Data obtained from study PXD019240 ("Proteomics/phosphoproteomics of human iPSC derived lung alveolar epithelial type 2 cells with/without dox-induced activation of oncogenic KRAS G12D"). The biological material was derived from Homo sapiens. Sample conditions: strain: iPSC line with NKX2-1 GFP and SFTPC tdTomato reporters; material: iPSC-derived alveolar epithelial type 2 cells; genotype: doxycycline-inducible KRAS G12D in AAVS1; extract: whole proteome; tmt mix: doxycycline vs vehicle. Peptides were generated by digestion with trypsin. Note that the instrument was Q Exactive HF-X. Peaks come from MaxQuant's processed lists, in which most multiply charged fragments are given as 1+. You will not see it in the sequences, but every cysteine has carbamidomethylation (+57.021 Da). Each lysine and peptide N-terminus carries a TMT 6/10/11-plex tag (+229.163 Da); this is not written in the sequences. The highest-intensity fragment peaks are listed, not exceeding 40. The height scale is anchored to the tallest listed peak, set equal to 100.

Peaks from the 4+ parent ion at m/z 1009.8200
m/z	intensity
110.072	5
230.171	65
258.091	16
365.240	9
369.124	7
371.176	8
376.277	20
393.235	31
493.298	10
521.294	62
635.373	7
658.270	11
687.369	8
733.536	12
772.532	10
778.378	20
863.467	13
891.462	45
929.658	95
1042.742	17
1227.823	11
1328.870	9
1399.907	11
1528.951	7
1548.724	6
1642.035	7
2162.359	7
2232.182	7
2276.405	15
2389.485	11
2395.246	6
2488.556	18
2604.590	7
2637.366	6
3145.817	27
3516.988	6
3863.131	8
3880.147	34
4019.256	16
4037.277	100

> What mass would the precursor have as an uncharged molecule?
Neutral mass: 4035.251 Da; formula: (m/z − 1.00728) × 4.

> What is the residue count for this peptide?
It has 27 residues.

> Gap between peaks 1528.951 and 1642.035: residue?
Measured gap 113.084 versus residue mass 113.084: a match to leucine or isoleucine (L/I).

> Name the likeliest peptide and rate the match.
  YQPCLPSTQEDVINKYLEATGQLPVKK (99%)

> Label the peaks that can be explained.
{"230.17": "cleaved tag", "258.09": "internal PC", "365.24": "a1", "371.18": "internal PCL", "376.28": "y1", "393.24": "b1", "493.30": "a2", "521.29": "b2", "635.37": "internal NKY", "658.27": "internal PSTQED", "733.54": "y2", "778.38": "b4", "863.47": "a5", "891.46": "b5", "929.66": "y4", "1042.74": "y5", "1227.82": "y7", "1328.87": "y8", "1399.91": "y9", "1528.95": "y10", "1548.72": "b11", "1642.04": "y11", "2162.36": "y13", "2232.18": "b15", "2276.41": "y14", "2389.49": "y15", "2395.25": "b16", "2488.56": "y16", "2637.37": "b18", "3145.82": "y22"}

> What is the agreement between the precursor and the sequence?
Theory gives m/z 1009.8204; the error is then -0.4 ppm.

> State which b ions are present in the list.
b1, b2, b4, b5, b11, b15, b16 and b18.

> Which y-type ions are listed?
y1, y2, y4, y5, y7, y8, y9, y10, y11, y13, y14, y15, y16 and y22.

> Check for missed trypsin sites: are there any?
2, located after K15 and K26.